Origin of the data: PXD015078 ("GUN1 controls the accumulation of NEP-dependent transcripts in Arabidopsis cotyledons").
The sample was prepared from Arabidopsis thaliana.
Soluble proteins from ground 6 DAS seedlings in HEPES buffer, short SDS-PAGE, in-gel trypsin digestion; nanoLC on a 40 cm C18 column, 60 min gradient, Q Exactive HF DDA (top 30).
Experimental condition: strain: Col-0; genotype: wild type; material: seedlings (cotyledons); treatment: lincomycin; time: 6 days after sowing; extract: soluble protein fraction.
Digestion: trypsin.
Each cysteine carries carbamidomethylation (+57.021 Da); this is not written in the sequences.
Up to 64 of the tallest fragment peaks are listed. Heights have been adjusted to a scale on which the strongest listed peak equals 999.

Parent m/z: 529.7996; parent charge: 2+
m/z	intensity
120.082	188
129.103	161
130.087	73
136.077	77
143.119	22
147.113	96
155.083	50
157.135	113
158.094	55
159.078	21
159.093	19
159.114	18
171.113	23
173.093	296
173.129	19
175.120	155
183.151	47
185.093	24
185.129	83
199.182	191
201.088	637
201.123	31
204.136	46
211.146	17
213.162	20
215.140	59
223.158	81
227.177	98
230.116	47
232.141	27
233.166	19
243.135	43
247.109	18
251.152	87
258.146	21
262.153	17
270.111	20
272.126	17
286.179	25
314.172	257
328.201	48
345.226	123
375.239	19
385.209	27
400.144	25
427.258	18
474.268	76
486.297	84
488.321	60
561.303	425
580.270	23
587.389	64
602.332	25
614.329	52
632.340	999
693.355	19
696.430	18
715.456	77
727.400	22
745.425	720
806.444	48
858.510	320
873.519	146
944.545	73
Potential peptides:
  AEILASELGR, 99%
Modified residues: none
Calculated mass: 1057.5768 Da
Precursor error: +7.4 ppm
Intensity explained: 72%
Bond coverage: 8 of 9
Neutral mass: 1057.585 Da
Order taken from the database: A1-E2
Ions assigned:
120.082	188	?
129.103	161	?
130.087	73	?
136.077	77	?
143.119	22	LG-CO internal
147.113	96	?
155.083	50	?
157.135	113	LA-CO internal
158.094	55	y1-NH3+
159.078	21	AS internal
159.093	19	?
159.114	18	?
171.113	23	LG internal
173.093	296	a2+
173.129	19	?
175.120	155	y1+
183.151	47	?
185.093	24	?
185.129	83	LA internal
199.182	191	IL-CO internal
201.088	637	b2+
201.123	31	?
204.136	46	?
211.146	17	?
213.162	20	?
215.140	59	EI-CO internal
223.158	81	?
227.177	98	IL internal
230.116	47	?
232.141	27	y2+
233.166	19	?
243.135	43	EI internal
247.109	18	?
251.152	87	?
258.146	21	?
262.153	17	?
270.111	20	?
272.126	17	?
286.179	25	a3+
314.172	257	b3+
328.201	48	y3-NH3+
345.226	123	y3+
375.239	19	?
385.209	27	?
400.144	25	?
427.258	18	b4+
474.268	76	y4+
486.297	84	?
488.321	60	?
561.303	425	y5+
580.270	23	?
587.389	64	?
602.332	25	?
614.329	52	y6-H2O+
632.340	999	y6+
693.355	19	?
696.430	18	?
715.456	77	?
727.400	22	?
745.425	720	y7+
806.444	48	?
858.510	320	y8+
873.519	146	?
944.545	73	?